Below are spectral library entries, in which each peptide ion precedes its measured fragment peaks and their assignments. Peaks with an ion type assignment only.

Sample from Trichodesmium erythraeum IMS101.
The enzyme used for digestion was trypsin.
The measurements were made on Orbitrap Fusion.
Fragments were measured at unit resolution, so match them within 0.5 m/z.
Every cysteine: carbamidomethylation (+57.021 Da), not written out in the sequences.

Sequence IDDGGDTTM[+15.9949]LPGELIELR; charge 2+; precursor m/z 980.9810
175.03 4 y1
288.15 16 y2
417.32 8 y3
643.42 11 y5
757.22 4 b8-H2O
829.33 5 y7
904.25 4 b9-H2O
926.47 100 y8
927.54 37 y8 isotope
1039.63 36 y9
1040.51 10 y9 isotope
1186.52 4 y10
1287.67 5 y11
1288.75 5 y11 isotope
Posterior probability: 99%

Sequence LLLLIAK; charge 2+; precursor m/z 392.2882
147.12 27 y1
199.10 100 a2
218.09 40 y2
227.20 98 b2
314.18 8 y3-NH3
331.20 32 y3
340.22 61 b3
557.33 17 y5
Posterior probability: 95%

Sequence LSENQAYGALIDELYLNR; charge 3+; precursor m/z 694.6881
136.05 31 immonium Y
175.12 90 y1
183.12 34 b2-H2O
272.08 35 y2-NH3
402.19 41 y3
565.30 98 y4
566.27 49 y4 isotope
572.29 27 b5
678.36 61 y5
807.41 59 y6
808.38 23 y6 isotope
863.44 25 b8
922.43 100 y7
923.46 70 y7 isotope
1035.51 44 y8
1201.67 35 y10-H2O
Posterior probability: 99%

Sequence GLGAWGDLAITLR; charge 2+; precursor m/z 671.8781
143.12 27 a2
157.07 11 y1-H2O
159.08 37 immonium W
171.18 34 b2
175.10 13 y1
228.11 34 b3
271.18 20 a4 or y2-NH3
299.10 12 b4
502.31 16 y4
573.33 23 y5
686.38 26 y6
801.50 18 y7
802.45 11 y7 isotope
858.43 100 y8
1044.53 67 y9
1045.49 33 y9 isotope
1172.64 13 y11
Posterior probability: 99%

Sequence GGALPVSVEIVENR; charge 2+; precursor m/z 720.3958
175.06 5 y1
186.07 17 b3
271.18 12 a4 or y2-H2O
289.14 7 y2
299.14 7 b4
418.21 4 y3
517.23 10 y4
571.32 6 y10++
630.35 13 y5
631.37 6 y5 isotope
741.34 4 y6-H2O
759.40 19 y6
760.41 8 y6 isotope
858.45 6 y7
945.48 42 y8
1044.50 12 y9
1045.52 9 y9 isotope
1124.55 5 y10-NH3
1141.57 100 y10
1142.53 58 y10 isotope
Posterior probability: 99%

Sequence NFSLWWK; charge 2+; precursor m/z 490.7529
147.10 24 y1
159.10 79 immonium W
234.10 65 a2
245.05 14 b2-NH3
262.12 18 b2
331.08 21 b3-H2O
333.13 100 y2
444.23 27 b4-H2O
501.18 15 y3-H2O
519.21 33 y3
520.26 14 y3 isotope
719.33 41 y5
720.38 24 y5 isotope
Posterior probability: 98%